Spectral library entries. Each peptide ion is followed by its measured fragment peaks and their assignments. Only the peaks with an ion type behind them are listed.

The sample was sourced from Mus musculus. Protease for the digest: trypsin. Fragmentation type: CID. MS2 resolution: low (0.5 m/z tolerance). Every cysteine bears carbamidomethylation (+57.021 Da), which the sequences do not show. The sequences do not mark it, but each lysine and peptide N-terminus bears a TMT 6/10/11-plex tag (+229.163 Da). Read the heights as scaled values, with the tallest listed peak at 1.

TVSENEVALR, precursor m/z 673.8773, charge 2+
```
665.30	1.000 (parent-H2O++)
889.38	0.034 (b6)
```
How sure: 99%